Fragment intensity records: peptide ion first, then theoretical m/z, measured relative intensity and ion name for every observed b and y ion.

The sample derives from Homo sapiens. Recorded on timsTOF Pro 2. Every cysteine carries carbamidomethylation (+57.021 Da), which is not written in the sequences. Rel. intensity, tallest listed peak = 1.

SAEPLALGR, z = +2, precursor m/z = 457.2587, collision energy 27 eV
626.398; 1.000 = y6+ | 529.346; 0.604 = y5+ | 416.262; 0.583 = y4+ | 385.172; 0.403 = b4+ | 755.441; 0.347 = y7+ | 345.224; 0.215 = y3+ | 288.119; 0.146 = b3+

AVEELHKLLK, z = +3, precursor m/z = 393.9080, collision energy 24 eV
501.376; 1.000 = y4+ | 554.840; 0.823 = y9++ | 319.721; 0.747 = y5++ | 751.519; 0.583 = y6+ | 376.263; 0.443 = y6++ | 440.784; 0.405 = y7++ | 373.281; 0.392 = y3+ | 880.561; 0.392 = y7+ | 638.435; 0.354 = y5+ | 505.306; 0.329 = y8++ |
260.197; 0.279 = y2+

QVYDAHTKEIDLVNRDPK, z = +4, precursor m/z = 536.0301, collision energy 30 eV
478.762; 1.000 = y8++ | 244.166; 0.824 = y2+ | 359.193; 0.527 = y3+ | 629.337; 0.505 = y5+ | 728.405; 0.472 = y6+ | 841.489; 0.396 = y7+ | 506.225; 0.308 = b4+ | 714.396; 0.308 = y12++ | 1069.600; 0.297 = y9+ | 956.516; 0.231 = y8+ |
421.248; 0.132 = y7++ | 957.489; 0.132 = y16++ | 815.368; 0.121 = b7+ | 1326.738; 0.121 = y11+

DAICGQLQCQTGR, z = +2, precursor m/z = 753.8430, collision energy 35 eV
621.277; 1.000 = y5+ | 300.155; 0.862 = b3+ | 1207.531; 0.743 = y10+ | 886.409; 0.670 = b8+ | 758.350; 0.560 = b7+ | 333.188; 0.495 = y3+ | 862.420; 0.486 = y7+ | 517.208; 0.459 = b5+ | 749.336; 0.449 = y6+ | 990.479; 0.385 = y8+ |
1047.500; 0.376 = y9+ | 1046.439; 0.293 = b9+ | 461.247; 0.239 = y4+ | 645.266; 0.229 = b6+ | 1320.615; 0.110 = y11+ | 460.186; 0.092 = b4+ | 1275.546; 0.092 = b11+

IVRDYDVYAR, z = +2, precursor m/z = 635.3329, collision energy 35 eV
861.446; 1.000 = b7+ | 508.288; 0.952 = y4+ | 762.378; 0.904 = b6+ | 623.315; 0.747 = y5+ | 409.219; 0.675 = y3+ | 647.351; 0.590 = b5+ | 1095.547; 0.554 = b9+ | 786.378; 0.530 = y6+ | 484.288; 0.518 = b4+ | 901.405; 0.494 = y7+ |
369.261; 0.458 = b3+ | 246.156; 0.313 = y2+ | 1024.510; 0.169 = b8+

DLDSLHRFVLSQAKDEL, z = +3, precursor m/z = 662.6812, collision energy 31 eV
653.362; 1.000 = y11++ | 504.266; 0.857 = y4+ | 741.889; 0.843 = b13++ | 598.825; 0.771 = b10++ | 492.749; 0.700 = b8++ | 642.341; 0.700 = b11++ | 681.320; 0.700 = b6+ | 721.891; 0.686 = y12++ | 879.463; 0.671 = y15++ | 790.394; 0.543 = y7+ |
863.450; 0.543 = b15++ | 419.214; 0.514 = b7++ | 542.283; 0.500 = b9++ | 575.304; 0.400 = y5+ | 706.370; 0.357 = b12++ | 431.177; 0.329 = b4+ | 1196.642; 0.186 = b10+ | 575.311; 0.171 = y10++ | 344.145; 0.157 = b3+ | 821.949; 0.157 = y14++ |
805.936; 0.143 = b14++ | 903.478; 0.143 = y8+

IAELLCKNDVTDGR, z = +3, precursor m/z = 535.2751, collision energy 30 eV
904.448; 1.000 = y8+ | 448.215; 0.923 = y4+ | 532.743; 0.923 = y9++ | 452.728; 0.780 = y8++ | 776.353; 0.681 = y7+ | 589.285; 0.670 = y10++ | 314.171; 0.648 = b3+ | 700.370; 0.593 = b6+ | 662.310; 0.549 = y6+ | 710.348; 0.539 = y12++ |
1057.535; 0.406 = b9+ | 1177.563; 0.330 = y10+ | 232.140; 0.319 = y2+ | 427.255; 0.319 = b4+ | 347.167; 0.308 = y3+ | 547.283; 0.308 = y5+ | 745.867; 0.308 = y13++ | 645.827; 0.264 = y11++ | 828.465; 0.242 = b7+ | 529.271; 0.121 = b9++ |
1064.479; 0.121 = y9+

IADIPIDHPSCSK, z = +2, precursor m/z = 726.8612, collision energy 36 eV
715.319; 1.000 = y6+ | 875.462; 0.626 = b8+ | 830.346; 0.547 = y7+ | 1040.483; 0.413 = y9+ | 300.155; 0.160 = b3+ | 578.260; 0.133 = y5+